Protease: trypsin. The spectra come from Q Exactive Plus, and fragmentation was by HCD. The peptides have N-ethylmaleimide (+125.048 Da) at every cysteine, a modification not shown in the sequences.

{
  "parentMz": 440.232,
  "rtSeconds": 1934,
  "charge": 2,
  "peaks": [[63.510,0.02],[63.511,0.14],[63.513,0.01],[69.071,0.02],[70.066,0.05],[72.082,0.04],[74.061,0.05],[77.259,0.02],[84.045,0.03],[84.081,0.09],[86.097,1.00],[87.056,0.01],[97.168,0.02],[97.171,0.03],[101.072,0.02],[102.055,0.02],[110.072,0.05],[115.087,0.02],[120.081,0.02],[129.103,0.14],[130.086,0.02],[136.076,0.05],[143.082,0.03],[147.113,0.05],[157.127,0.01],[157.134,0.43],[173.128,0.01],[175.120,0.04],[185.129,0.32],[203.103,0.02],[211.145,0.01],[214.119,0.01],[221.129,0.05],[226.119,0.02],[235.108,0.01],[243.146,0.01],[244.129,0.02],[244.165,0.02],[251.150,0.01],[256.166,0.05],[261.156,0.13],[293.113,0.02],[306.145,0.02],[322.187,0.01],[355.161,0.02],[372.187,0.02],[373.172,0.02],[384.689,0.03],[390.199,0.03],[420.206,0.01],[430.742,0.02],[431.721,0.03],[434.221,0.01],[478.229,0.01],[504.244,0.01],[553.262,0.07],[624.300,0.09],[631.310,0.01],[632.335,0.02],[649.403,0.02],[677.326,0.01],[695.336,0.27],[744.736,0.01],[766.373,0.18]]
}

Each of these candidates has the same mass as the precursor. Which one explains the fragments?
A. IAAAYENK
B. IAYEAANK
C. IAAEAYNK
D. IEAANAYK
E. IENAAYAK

IAAAYENK, listed as A. Totals of matched b and y ions: 9 for A, 5 for B, 7 for C, 2 for D and 2 for E.

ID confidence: 0.99
Identified fragments: {"147.113": "y1", "261.156": "y2", "390.199": "y3", "553.262": "y4", "624.300": "y5", "695.336": "y6", "766.373": "y7", "185.129": "b2", "256.166": "b3", "129.103": "y1-18", "130.086": "y1-17", "243.146": "y2-18", "244.129": "y2-17", "372.187": "y3-18", "373.172": "y3-17", "677.326": "y6-18", "157.134": "a2", "431.721": "precursor-17^2", "115.087": "int(AA-28)", "143.082": "int(AA)", "214.119": "int(AAA)", "235.108": "int(AY)", "293.113": "int(YE)", "306.145": "int(AAY)", "84.045": "immonium E-18", "84.081": "immonium K-17", "86.097": "immonium L/I", "87.056": "immonium N", "102.055": "immonium E", "136.076": "immonium Y"}